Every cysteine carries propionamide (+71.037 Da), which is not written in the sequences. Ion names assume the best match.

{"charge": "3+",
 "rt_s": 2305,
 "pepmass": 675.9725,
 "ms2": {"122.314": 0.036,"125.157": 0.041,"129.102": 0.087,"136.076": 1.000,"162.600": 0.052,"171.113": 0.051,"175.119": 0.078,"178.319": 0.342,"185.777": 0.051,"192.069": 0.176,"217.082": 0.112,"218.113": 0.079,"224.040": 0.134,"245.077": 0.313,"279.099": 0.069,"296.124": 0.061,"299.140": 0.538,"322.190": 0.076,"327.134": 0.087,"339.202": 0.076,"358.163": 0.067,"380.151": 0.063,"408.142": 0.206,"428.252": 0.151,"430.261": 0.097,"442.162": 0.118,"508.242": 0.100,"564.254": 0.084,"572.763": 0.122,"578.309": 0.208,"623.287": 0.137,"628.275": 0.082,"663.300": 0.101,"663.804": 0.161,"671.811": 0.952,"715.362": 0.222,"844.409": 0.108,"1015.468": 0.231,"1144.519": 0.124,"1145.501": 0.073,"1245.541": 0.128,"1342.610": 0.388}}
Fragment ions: 175.119: y1, 322.190: y2, 578.309: y5, 715.362: y6, 844.409: y7, 1015.468: y9, 508.242: y9^2, 1144.519: y10, 572.763: y10^2, 1245.541: y11, 623.287: y11^2, 1342.610: y12, 671.811: y12^2, 327.134: b2, 442.162: b3, 564.254: y10-NH3^2, 663.300: y12-NH3^2, 299.140: a2, 217.082: int(DE-CO), 245.077: int(DE), 279.099: int(YD), 358.163: int(DEL), 408.142: int(YDE), 136.076: Imm-Y, 663.804: y12-NH3^2+i
Top hit: YYDELPTEGNEHGQAFR
Conf.: 0.99
Competing matches: none close
PTMs: none
Theoretical neutral mass: 2024.8864 Da
Mass error: +4.6 ppm
Explained intensity: 78%
Backbone bonds with an ion: 11 of 16
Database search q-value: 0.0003
Neutral mass: 2024.896 Da
Order not fixed by the main ion series: E4-L5, G9-N10, G13-A15

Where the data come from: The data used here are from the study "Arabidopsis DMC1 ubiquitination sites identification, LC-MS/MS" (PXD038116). The proteins had been digested by trypsin. Run on Orbitrap Fusion Lumos.